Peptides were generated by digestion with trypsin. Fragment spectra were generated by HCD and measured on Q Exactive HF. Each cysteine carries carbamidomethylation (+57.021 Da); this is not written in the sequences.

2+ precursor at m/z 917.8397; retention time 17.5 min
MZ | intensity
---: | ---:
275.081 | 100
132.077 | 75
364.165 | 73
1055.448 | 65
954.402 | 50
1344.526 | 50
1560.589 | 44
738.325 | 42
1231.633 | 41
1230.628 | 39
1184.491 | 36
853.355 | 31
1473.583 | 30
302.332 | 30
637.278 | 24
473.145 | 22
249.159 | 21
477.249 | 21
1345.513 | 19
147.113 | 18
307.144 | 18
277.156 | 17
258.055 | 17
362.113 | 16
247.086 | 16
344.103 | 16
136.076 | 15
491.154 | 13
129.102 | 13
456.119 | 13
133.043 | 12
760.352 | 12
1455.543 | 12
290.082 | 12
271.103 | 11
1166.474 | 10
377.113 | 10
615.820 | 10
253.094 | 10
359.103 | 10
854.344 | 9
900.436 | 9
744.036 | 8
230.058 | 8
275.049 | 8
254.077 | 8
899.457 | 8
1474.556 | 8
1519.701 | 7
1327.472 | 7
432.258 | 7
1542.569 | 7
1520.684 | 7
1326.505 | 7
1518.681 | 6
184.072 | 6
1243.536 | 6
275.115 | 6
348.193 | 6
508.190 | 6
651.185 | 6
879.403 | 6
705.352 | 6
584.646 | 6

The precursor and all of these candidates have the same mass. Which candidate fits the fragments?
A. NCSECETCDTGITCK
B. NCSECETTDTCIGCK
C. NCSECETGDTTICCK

Choice B, NCSECETTDTCIGCK. Looking at matched b and y ions, we get 12 for A, 16 for B and 12 for C.

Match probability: 99%
Peak identities: [(147.113, "y1"), (307.144, "y2"), (364.165, "y3"), (477.249, "y4"), (637.278, "y5"), (738.325, "y6"), (853.355, "y7"), (954.402, "y8"), (1055.448, "y9"), (1184.491, "y10"), (1344.526, "y11"), (1560.589, "y13"), (275.081, "b2"), (362.113, "b3"), (491.154, "b4"), (651.185, "b5"), (129.102, "y1-H2O"), (1166.474, "y10-H2O"), (1326.505, "y11-H2O"), (1455.543, "y12-H2O"), (258.055, "b2-NH3"), (344.103, "b3-H2O"), (473.145, "b4-H2O"), (247.086, "a2"), (290.082, "int(EC)"), (359.103, "int(CSE-H2O)"), (377.113, "int(CSE)"), (133.043, "imm C(cam)")]